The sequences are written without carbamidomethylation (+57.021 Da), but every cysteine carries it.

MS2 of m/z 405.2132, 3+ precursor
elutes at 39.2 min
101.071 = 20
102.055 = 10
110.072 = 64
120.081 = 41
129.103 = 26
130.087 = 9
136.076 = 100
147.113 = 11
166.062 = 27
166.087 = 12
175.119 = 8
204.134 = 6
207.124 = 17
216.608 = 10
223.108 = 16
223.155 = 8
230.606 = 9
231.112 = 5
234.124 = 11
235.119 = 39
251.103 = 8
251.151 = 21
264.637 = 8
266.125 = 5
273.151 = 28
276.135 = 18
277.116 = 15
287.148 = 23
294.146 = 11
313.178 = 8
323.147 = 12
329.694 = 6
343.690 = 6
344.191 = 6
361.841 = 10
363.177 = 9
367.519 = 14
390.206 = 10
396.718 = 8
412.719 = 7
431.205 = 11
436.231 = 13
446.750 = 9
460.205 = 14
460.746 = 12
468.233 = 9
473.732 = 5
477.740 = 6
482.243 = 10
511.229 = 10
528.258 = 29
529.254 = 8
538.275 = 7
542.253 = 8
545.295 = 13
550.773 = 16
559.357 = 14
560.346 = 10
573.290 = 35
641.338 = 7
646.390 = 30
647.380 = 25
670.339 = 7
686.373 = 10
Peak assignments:
- y1+, 166.09
- y2+, 294.15
- y3+, 431.21
- y4+, 528.26
- y5+, 641.34
- y8++, 482.24
- y9++, 550.77
- y9+++, 367.52
- b2+, 251.15
- b4+, 436.23
- b5+, 573.29
- b5++, 287.15
- b6+, 686.37
- b6++, 343.69
- b8++, 460.75
- y2-H2O+, 276.14
- y2-NH3+, 277.12
- y4-NH3+, 511.23
- y8-NH3++, 473.73
- a2+, 223.16
- a5+, 545.30
- internal HGQ, 323.15
- internal PHQ, 363.18
- internal HGQH, 460.21
- imm(Q), 101.07
- imm(H), 110.07
- imm(F), 120.08
Rank 1: IHGQHLPHQF (confident)
Chemical formula: C56H80N18O13
Matched intensity: 46%
Bond coverage: 8 of 9
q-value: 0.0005
Neutral mass: 1212.618 Da
Peptide ends: one end was not made by the enzyme
Residues the ladder does not order: G3-Q4

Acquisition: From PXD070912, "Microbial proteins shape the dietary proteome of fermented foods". Sample conditions: material: tempeh; extract: SDS lysate, S-Trap tryptic peptides. Proteolysis was carried out with trypsin. Instrument: Orbitrap Exploris 480 (fragmentation by HCD).